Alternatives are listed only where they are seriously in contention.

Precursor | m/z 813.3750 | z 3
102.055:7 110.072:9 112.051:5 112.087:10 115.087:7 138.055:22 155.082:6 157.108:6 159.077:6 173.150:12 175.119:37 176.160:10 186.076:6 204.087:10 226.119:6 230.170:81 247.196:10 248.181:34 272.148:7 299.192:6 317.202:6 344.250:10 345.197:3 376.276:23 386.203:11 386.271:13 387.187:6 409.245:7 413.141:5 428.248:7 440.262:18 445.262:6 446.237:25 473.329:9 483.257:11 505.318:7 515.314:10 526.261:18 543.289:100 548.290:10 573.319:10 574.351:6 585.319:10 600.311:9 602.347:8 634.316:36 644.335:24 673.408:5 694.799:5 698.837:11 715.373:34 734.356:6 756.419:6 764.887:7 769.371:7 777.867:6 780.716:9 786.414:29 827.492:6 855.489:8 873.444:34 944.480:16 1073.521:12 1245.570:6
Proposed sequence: (tmt)-RESPGVGGGS(ph)GDEASAATPPSSR - 0.99
PTMs: a TMT 6/10/11-plex tag on the N-terminus and phosphorylation on S10
Chemical formula: C92[13C]4H158N30[15N]O41P
Calculated monoisotopic mass: 2437.1074 Da
Mass error: -1.7 ppm
Explained intensity: 67%
Backbone bonds with an ion: 15 of 22
Precursor neutral mass: 2437.103 Da
Order taken from the database: P4-G5, G7-S10, G11-D12, P20-S22
Assigned peaks:
- 102.055: Imm-E
- 112.087: Imm-R-NH3
- 155.082: int(PG)
- 157.108: y1-H2O
- 159.077: int(AS)
- 175.119: y1
- 230.170: tag ion
- 272.148: y5++
- 386.271: b1
- 428.248: b6++
- 446.237: y4
- 515.314: b2
- 526.261: y5-NH3
- 543.289: y5
- 548.290: b10-H3PO4++
- 574.351: a3
- 585.319: b3-NH3
- 602.347: b3
- 634.316: b12-H3PO4++
- 644.335: y6
- 698.837: b13-H3PO4++
- 715.373: y7
- 734.356: b14-H3PO4++
- 756.419: b5
- 777.867: b15-H3PO4++
- 780.716: precursor-H3PO4+++
- 786.414: y8
- 827.492: a6
- 855.489: b6
- 873.444: y9
- 944.480: y10
- 1073.521: y11
- 1245.570: y13

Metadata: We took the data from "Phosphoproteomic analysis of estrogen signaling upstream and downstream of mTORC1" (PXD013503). The sample under study is from Homo sapiens. Sample conditions: strain: MCF-7; material: cells; mixed conditions: estrogen; estrogen plus rapamycin. Acquisition instrument: Q Exactive.